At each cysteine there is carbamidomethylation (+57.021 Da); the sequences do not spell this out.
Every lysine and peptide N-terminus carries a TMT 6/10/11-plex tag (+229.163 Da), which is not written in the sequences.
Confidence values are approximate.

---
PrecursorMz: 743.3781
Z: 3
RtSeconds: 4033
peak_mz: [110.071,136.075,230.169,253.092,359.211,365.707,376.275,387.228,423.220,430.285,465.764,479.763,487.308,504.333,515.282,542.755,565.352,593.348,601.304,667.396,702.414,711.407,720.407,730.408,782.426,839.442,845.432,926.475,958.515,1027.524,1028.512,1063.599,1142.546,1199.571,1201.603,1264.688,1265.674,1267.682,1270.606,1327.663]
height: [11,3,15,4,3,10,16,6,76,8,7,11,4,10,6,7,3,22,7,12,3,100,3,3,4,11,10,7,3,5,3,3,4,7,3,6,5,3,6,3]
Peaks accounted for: 110.07 is Imm-H | 136.08 is Imm-Y | 230.17 is whole tag | 253.09 is internal-HD | 365.71 is b4^2 | 376.28 is y1 | 423.22 is b5^2 | 430.29 is b2 | 479.76 is b6^2 | 487.31 is y2-17 | 504.33 is y2 | 515.28 is b7^2 | 565.35 is a3 | 593.35 is b3 | 601.30 is b9^2 | 667.40 is y3 | 702.41 is a4 | 730.41 is b4 | 782.43 is y4 | 839.44 is y5 | 845.43 is b5 | 926.48 is y6 | 958.52 is b6 | 1027.52 is y7 | 1142.55 is y8 | 1199.57 is y9 | 1201.60 is b9 | 1270.61 is y10
Peptide: SLYHDIAGDTSGDYQK
Estimated confidence: firm, 99%
Modified residues: only the fixed ones
Chemical formula: C92[13C]8H152N22[15N]2O33
Monoisotopic mass: 2227.1163 Da
Intensity explained: 66%
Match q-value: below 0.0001
Species: Felis catus
Stretches of unproven order: S1-L2

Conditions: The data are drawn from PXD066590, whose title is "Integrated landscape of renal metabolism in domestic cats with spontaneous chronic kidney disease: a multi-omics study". The specimen is from Felis catus. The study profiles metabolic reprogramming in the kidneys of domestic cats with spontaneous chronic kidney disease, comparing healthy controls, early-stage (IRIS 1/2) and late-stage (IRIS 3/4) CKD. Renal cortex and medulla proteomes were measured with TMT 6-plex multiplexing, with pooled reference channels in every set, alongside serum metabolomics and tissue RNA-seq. Conditions of this sample: material: kidney cortex. Peptides were generated by digestion with trypsin. Spectra from Orbitrap Fusion Lumos.